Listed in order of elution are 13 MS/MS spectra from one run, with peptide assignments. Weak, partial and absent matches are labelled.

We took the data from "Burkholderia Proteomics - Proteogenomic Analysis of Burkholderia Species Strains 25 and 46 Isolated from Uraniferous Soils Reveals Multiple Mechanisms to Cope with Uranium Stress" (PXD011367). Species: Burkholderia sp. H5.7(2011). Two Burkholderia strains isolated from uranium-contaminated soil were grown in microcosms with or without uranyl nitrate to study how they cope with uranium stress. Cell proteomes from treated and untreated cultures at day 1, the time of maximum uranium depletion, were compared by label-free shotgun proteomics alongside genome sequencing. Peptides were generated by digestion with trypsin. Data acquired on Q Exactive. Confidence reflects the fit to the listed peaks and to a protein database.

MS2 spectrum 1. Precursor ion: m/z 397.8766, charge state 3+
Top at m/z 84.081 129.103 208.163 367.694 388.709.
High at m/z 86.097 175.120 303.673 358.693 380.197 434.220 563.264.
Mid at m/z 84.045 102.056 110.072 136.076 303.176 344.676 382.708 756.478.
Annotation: no ion series assigned
Rank 1: unassigned

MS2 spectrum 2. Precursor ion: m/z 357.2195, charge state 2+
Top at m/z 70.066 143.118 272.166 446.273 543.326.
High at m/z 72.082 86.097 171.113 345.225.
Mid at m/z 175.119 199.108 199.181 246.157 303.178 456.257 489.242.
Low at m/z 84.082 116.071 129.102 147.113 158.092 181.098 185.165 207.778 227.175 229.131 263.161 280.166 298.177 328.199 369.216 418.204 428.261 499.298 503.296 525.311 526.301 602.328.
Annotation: 70.066 [immonium P], 72.082 [immonium V], 86.097 [immonium L/I], 143.118 [a(2)], 158.092 [y(1)-NH3], 171.113 [b(2)], 175.119 [y(1)], 181.098 [internal PT-H2O], 199.108 [internal PT], 229.131 [y(2)-NH3], 246.157 [y(2)], 263.161 [y(5)-H2O++], 272.166 [y(5)++], 280.166 [internal PTV-H2O], 298.177 [internal PTV], 328.199 [y(3)-NH3], 345.225 [y(3)], 369.216 [b(4)], 428.261 [y(4)-H2O], 446.273 [y(4)], 525.311 [y(5)-H2O], 526.301 [y(5)-NH3], 543.326 [y(5)]
Rank 1: LGPTVAR
Confidence: 0.85
Runners-up: -
Mods: none

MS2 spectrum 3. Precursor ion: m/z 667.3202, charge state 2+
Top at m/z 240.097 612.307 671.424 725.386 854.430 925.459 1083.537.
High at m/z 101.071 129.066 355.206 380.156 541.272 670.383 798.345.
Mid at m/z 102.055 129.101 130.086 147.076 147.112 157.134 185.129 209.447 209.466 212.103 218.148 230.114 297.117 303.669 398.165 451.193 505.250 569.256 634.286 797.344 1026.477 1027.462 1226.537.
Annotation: no ion series assigned
Rank 1: no confident match

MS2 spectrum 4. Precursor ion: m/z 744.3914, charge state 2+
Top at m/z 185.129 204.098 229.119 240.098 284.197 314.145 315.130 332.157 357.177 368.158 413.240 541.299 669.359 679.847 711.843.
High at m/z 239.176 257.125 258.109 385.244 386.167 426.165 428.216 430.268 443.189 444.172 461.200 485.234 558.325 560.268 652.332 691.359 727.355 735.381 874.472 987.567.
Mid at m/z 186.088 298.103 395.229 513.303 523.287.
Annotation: no ion series assigned
Rank 1: no peptide assigned

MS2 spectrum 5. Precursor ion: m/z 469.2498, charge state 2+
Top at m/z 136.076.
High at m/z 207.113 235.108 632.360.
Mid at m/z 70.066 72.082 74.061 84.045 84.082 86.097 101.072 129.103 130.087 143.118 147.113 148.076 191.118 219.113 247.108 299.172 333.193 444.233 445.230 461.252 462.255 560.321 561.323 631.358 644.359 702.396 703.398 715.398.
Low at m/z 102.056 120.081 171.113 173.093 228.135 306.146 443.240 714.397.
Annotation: no ion series assigned
Rank 1: unknown

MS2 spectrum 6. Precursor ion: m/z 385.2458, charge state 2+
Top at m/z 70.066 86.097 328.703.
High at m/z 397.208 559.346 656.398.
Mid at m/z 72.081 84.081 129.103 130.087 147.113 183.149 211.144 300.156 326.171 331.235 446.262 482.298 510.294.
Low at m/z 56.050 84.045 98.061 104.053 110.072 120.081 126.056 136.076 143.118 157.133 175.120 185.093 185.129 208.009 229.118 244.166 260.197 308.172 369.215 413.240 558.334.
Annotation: 70.066 [immonium P], 84.081 [immonium K-NH3], 86.097 [immonium L/I], 129.103 [y(1)-H2O], 130.087 [y(1)-NH3], 147.113 [y(1)], 157.133 [internal AI-CO], 183.149 [a(2)], 185.129 [internal AI], 211.144 [b(2)], 229.118 [internal LD], 260.197 [y(2)], 300.156 [internal LDA], 326.171 [internal PLD], 328.703 [y(6)++], 331.235 [y(3)], 397.208 [internal PLDA], 413.240 [internal LDAI], 446.262 [y(4)], 482.298 [a(5)], 510.294 [b(5)], 559.346 [y(5)], 656.398 [y(6)]
Rank 1: LPLDAIK
Confidence: 0.95
Runners-up: -
Mods: none

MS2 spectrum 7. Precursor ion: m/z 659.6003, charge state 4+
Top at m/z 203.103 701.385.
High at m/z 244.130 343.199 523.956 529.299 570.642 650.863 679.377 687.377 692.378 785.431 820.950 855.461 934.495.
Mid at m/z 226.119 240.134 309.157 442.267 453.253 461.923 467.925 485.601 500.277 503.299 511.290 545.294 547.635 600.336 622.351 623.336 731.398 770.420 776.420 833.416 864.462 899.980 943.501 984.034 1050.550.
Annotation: no ion series assigned
Rank 1: none found

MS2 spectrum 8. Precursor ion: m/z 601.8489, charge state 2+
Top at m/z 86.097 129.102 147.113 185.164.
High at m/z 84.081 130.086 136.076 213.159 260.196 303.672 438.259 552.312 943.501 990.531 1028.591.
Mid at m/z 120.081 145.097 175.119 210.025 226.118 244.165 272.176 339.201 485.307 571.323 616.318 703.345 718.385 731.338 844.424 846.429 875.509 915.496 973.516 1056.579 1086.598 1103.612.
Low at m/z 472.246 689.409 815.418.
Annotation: no ion series assigned
Rank 1: no peptide assigned

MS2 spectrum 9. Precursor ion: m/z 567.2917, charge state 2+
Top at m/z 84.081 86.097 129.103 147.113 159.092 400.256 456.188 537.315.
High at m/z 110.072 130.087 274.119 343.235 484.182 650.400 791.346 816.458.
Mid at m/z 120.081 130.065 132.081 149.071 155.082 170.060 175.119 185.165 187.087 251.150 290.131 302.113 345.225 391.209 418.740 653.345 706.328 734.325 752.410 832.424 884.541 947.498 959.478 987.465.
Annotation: 86.097 [immonium L/I], 159.092 [immonium W], 175.119 [y(1)], 290.131 [a(2)], 345.225 [y(3)], 816.458 [y(7)], 947.498 [y(8)]
Rank 1: WMTEQIGLR
Confidence: 0.85
Runners-up: -
Mods: none

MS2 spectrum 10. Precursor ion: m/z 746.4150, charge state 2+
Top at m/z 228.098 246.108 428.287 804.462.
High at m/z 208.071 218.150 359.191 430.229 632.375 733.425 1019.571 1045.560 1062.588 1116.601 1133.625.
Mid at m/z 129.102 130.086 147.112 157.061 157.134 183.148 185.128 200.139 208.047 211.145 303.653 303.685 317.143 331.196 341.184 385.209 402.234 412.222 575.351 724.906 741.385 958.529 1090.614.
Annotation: no ion series assigned
Rank 1: no peptide assigned

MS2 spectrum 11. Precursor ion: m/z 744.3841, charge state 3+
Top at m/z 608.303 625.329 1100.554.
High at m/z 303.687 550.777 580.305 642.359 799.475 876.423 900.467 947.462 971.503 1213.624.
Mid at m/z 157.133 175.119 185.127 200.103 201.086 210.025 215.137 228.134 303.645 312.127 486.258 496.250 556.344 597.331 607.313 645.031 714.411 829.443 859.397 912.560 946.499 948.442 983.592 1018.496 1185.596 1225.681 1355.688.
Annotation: no ion series assigned
Rank 1: unassigned

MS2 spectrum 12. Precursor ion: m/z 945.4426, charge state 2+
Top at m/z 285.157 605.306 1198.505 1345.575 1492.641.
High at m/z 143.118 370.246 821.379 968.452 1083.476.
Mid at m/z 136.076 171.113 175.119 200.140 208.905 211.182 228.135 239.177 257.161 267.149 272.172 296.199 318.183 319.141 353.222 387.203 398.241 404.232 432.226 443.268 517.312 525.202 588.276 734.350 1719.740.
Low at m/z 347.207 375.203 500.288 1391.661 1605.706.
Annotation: 143.118 [a(2)], 171.113 [b(2)], 175.119 [y(1)], 200.140 [a(3)], 228.135 [b(3)], 257.161 [a(4)], 267.149 [b(4)-H2O], 285.157 [b(4)], 318.183 [internal GIF], 370.246 [a(5)], 375.203 [internal GGIF], 398.241 [b(5)], 525.202 [internal FFDD], 588.276 [y(5)-NH3], 605.306 [y(5)], 734.350 [y(6)], 821.379 [y(7)], 968.452 [y(8)], 1083.476 [y(9)], 1198.505 [y(10)], 1345.575 [y(11)], 1492.641 [y(12)]
Rank 1: GIGGIFFDDFSEPGFER
Confidence: 0.98
Runners-up: -
Mods: none

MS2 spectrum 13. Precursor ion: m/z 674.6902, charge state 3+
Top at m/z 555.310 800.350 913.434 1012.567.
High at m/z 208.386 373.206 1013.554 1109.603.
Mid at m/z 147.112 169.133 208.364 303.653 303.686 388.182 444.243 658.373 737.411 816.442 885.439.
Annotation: no ion series assigned
Rank 1: unknown